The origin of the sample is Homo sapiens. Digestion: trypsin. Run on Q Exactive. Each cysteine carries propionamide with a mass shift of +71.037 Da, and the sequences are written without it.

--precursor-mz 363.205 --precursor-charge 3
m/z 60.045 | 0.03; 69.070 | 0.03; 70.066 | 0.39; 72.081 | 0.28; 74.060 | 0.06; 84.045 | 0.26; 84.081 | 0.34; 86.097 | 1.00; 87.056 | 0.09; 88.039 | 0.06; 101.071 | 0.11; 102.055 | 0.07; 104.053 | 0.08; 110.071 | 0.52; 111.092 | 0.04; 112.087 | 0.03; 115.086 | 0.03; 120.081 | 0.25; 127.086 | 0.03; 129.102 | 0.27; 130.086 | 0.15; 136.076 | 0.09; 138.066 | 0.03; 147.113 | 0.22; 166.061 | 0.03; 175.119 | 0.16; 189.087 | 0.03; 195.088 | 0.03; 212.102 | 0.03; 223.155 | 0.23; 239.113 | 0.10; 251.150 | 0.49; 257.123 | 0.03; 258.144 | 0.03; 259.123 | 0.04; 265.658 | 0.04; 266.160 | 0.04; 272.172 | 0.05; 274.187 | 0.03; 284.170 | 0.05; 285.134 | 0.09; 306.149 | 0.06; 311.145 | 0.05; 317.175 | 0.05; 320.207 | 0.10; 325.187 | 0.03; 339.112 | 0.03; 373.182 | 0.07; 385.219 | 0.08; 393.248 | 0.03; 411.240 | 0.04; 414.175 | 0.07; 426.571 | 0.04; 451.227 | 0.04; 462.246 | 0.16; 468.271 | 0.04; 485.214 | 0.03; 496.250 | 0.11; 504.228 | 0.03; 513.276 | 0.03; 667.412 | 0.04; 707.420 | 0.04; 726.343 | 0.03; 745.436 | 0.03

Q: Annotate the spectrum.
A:
ion	m/z
y1 +K	147.113
y1++	74.060
y2 +H	284.170
y3 +T	385.219
y4 +Q	513.276
b2 +HL	251.150
b4 +PN	462.246
y1-H2O	129.102
y1-NH3	130.086
y2-H2O	266.160
y4-NH3	496.250
a2	223.155
a3	320.207
internal-PN	212.102
internal-TH	239.113
internal-LPN	325.187
immonium P	70.066
immonium Q-NH3	84.045
immonium K-NH3	84.081
immonium L/I	86.097
immonium N	87.056
immonium Q	101.071
immonium H	110.071

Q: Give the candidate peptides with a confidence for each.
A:
  HLPNLQTHK (prob. 0.99)